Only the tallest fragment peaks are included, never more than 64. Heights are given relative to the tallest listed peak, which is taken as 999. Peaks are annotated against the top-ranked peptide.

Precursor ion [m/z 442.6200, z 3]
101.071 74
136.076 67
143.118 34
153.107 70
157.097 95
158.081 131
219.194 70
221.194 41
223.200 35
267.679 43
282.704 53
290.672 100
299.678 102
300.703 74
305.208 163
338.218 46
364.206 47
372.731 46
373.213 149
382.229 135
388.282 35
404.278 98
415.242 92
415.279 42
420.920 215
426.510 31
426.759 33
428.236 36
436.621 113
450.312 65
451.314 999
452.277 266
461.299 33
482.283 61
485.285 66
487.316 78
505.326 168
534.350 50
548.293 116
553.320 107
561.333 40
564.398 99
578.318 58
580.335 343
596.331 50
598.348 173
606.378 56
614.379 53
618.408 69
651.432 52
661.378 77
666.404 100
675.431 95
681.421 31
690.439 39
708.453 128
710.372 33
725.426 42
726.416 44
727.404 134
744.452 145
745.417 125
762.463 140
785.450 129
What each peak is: y_1+ = 451.314, y_2+ = 564.398, y_2++ = 282.704, y_3+ = 651.432, y_4+ = 708.453, b_1+ = 404.278, b_2+ = 505.326, b_3+ = 618.408, b_4+ = 675.431, b_5+ = 762.463, y_4-H2O+ = 690.439, b_2-H2O+ = 487.316, b_5-H2O+ = 744.452, precursor-H2O+++ = 436.621
Leading candidate: [iTRAQ8plex]-VTLGSIK[iTRAQ8plex], fairly confident
PTMs: an iTRAQ 8-plex tag on the N-terminus and an iTRAQ 8-plex tag on K7 | Chemical formula: C46[13C]14H108N14[15N]2O16 | Theoretical neutral mass: 1324.8540 Da | Backbone bonds with an ion: 6 of 6 | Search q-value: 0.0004 | Order not shown by the fragments: none

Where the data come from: The sample material stems from Phaeodactylum tricornutum. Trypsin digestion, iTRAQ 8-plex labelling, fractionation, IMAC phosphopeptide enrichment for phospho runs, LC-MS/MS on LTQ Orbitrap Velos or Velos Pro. Recorded for this sample: material: cells. The peptides come from proteins digested with trypsin. The instrument was LTQ Orbitrap Velos.